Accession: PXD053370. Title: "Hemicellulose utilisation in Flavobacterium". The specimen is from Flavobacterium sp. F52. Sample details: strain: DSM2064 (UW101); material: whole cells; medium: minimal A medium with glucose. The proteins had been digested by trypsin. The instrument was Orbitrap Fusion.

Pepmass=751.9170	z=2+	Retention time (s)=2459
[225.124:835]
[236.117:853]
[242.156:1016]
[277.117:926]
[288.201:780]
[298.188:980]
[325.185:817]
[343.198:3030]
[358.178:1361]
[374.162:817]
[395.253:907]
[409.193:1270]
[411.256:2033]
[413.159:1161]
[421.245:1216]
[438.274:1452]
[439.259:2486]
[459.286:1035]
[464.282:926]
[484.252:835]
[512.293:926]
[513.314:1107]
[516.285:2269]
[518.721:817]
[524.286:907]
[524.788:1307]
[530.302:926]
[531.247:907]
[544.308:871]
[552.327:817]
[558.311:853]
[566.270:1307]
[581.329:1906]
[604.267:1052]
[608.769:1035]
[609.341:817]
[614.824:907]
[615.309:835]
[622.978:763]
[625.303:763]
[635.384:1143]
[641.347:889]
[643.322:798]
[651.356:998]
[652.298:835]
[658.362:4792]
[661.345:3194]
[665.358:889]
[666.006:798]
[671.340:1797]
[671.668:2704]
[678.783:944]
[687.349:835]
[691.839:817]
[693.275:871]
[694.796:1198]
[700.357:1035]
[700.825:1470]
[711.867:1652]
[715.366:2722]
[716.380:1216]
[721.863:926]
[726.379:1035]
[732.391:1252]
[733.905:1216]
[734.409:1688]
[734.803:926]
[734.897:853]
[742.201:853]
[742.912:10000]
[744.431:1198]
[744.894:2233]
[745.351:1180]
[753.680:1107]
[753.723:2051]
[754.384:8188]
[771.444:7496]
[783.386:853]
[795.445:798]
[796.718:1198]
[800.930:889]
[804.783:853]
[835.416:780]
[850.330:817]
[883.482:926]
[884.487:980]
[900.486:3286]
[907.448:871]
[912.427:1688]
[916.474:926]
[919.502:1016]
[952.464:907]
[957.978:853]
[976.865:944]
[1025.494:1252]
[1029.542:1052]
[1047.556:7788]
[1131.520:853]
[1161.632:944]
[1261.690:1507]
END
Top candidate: QLTIFELQNQLR
How sure: 99%
Other possibilities: n/a
Precursor error: -3.9 ppm
Cleavages seen: 8 of 11
Neutral mass: 1501.819 Da
Residues the ladder does not order: Q1-L2, N9-Q10, L11-R12
Fragment matches: y2 +LR 288.20 | y4 +NQ 530.30 | y5 +Q 658.36 | y6 +L 771.44 | y7 +E 900.49 | y8 +F 1047.56 | y8^2 524.29 | y10 +TI 1261.69 | b3 +QLT 343.20 | b6 +IFE 732.39 | y4-H2O 512.29 | y8-H2O 1029.54 | b2-NH3 225.12 | b3-H2O 325.19 | b4-H2O 438.27 | b4-NH3 439.26 | b6-NH3 715.37 | precursor-H2O^2 742.91 | internal-LQNQ 484.25